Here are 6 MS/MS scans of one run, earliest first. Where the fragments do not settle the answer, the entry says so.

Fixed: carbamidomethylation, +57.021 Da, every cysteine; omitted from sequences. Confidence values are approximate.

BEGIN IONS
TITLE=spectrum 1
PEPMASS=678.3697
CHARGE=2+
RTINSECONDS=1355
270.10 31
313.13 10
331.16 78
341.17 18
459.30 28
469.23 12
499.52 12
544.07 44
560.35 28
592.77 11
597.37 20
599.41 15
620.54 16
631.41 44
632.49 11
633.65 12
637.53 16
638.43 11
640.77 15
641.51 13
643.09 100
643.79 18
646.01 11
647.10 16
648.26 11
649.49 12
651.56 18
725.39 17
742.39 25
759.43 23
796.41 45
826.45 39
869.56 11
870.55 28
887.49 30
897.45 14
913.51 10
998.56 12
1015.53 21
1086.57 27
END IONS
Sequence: [+27.9949]-IQAQQQATKPSK, probable
Formula: C57H98N18O20
Mass error: +3.2 ppm
Bonds covered: 8 of 11
Observed mass: 1354.725 Da
Ions assigned:
270.10: b2
313.13: a3 or y3-H2O
331.16: y3
341.17: b3
459.30: y4
469.23: b4
544.07: y10²⁺
560.35: y5
597.37: b5
631.41: y6
632.49: y6 M+1
725.39: b6
742.39: y7-NH3
759.43: y7
796.41: b7
887.49: y8
897.45: b8
998.56: y9-NH3
1015.53: y9
1086.57: y10

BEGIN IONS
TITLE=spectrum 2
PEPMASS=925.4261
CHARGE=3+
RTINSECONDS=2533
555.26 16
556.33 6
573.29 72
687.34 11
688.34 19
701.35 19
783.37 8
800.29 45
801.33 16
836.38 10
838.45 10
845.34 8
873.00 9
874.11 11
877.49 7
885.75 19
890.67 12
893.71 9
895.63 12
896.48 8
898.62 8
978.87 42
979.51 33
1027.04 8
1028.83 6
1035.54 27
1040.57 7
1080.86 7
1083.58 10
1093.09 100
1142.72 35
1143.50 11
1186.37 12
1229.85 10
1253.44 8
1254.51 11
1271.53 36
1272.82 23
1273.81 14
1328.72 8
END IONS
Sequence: QTSSSVDIIPGSCNSSNN[+0.9840]SHQPLTSR, uncertain; else QTSSSVDIIPGSCNSSN[+0.9840]NSHQPLTSR, outside chance; else QTSSSVDIIPGSCN[+0.9840]SSNNSHQPLTSR, outside chance
The doubt is over which residue is modified.
Organism: Mus musculus
Observed mass: 2773.256 Da
Ions assigned, taking the likeliest candidate:
555.26: y5-H2O
573.29: y5
687.34: b7-H2O
688.34: b7-NH3
701.35: y6
800.29: b8-H2O
801.33: b8-H2O M+1
836.38: y15-H2O²⁺
838.45: y7
845.34: y15²⁺
874.11: y16²⁺
978.87: y18²⁺
1035.54: y19²⁺
1040.57: y9
1093.09: y20²⁺
1142.72: y21²⁺
1186.37: y22²⁺
1229.85: y23²⁺
1328.72: y12

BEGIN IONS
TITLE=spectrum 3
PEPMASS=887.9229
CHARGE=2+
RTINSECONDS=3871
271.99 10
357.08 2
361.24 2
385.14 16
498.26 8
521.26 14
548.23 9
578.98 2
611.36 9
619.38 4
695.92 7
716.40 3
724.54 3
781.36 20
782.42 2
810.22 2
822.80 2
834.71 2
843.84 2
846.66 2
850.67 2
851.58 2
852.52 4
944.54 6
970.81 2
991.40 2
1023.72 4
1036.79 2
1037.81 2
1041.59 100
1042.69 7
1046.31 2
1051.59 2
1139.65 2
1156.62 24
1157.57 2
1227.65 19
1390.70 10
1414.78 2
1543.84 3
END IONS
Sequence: [+27.9949]-GEGLYADPYGLLHEGR, probable
Formula: C79H115N21O26
Mass error: -0.5 ppm
Bonds covered: 11 of 15
Observed mass: 1773.831 Da
Ions assigned:
271.99: b3
357.08: a4
361.24: y3
385.14: b4
498.26: y4
521.26: y9²⁺
548.23: b5
611.36: y5
619.38: b6
695.92: y12²⁺
716.40: b7-H2O
724.54: y6
781.36: y7
782.42: y7 M+1
944.54: y8
1023.72: y9-H2O
1041.59: y9
1042.69: y9 M+1
1051.59: b10
1139.65: y10-NH3
1156.62: y10
1157.57: y10 M+1
1227.65: y11
1390.70: y12
1414.78: b13

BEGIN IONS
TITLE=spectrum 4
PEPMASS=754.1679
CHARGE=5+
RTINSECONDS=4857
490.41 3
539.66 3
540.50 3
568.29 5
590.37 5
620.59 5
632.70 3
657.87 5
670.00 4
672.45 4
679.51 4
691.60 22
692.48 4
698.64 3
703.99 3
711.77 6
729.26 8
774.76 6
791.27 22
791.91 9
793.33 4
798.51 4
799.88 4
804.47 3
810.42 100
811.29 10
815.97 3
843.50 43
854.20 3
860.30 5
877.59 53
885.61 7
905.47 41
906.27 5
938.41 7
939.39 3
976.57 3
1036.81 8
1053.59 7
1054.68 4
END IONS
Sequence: IFPGQEPANVWVGWITSDFHQYDTGFDLDRVR picked at isotope +1, probable
Formula: C174H245N45O50
Bonds covered: 7 of 31
Observed mass: 3765.803 Da (M+1 peak)
Ions assigned:
672.45: b6
691.60: y17³⁺
729.26: y18³⁺
791.27: y19³⁺
810.42: y20³⁺
843.50: y21³⁺
905.47: y22³⁺
1036.81: y17²⁺
1053.59: b10
1054.68: b10 M+1

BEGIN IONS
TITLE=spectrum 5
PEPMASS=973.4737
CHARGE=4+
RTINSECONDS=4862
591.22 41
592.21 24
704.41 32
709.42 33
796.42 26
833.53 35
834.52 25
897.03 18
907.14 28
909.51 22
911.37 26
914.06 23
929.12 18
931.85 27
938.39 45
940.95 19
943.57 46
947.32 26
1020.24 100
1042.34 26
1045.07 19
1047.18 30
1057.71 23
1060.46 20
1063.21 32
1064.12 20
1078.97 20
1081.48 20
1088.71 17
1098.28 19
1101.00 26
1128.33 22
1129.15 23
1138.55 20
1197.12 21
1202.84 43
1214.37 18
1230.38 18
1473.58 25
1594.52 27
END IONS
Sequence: VFVGGLSPDTSEEQIKEYFGAFGEIENIELPMDTK picked at isotope +1, uncertain
Observed mass: 3889.866 Da (M+1 peak)
Ions assigned:
591.22: y5
704.41: y6
833.53: y7
1060.46: b11 or y9
1128.33: b21²⁺
1230.38: b23²⁺

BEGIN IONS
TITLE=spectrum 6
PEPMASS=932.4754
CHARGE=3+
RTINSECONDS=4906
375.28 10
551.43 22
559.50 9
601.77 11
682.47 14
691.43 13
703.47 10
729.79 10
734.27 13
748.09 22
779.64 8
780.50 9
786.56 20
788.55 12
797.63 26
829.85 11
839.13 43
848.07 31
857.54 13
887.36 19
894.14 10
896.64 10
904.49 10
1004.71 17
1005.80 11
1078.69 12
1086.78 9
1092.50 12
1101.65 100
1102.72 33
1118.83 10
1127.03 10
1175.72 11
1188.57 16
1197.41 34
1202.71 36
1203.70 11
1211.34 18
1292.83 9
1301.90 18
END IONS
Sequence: N[+0.9840]SSLPSEQHGDDLIVTPFAQVLASLR, uncertain; else NSSLPSEQ[+0.9840]HGDDLIVTPFAQVLASLR, outside chance
The doubt is over which residue is modified.
Observed mass: 2794.404 Da
Ions assigned, taking the likeliest candidate:
375.28: y3
551.43: y10²⁺
559.50: y5
682.47: b13-H2O²⁺
691.43: b13²⁺
748.09: b14²⁺
786.56: y7
788.55: b15-H2O²⁺
797.63: b15²⁺
839.13: b16-H2O²⁺
848.07: b16²⁺
857.54: y8
896.64: b17²⁺
1004.71: y9
1101.65: y10
1102.72: y10 M+1
1175.72: b22²⁺
1197.41: y22²⁺
1202.71: y11
1203.70: y11 M+1
1211.34: b23²⁺
1301.90: y12

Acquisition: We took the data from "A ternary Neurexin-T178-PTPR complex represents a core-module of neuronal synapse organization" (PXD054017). Species in the dataset: Mus musculus and Rattus norvegicus. Experimental condition: material: brain membrane fraction; treatment: affinity purification with anti-GBRG2; method: Orbitrap Elite, CID top10. Proteins were subjected to digestion with trypsin. Expect fragment mass errors of up to 0.5 m/z.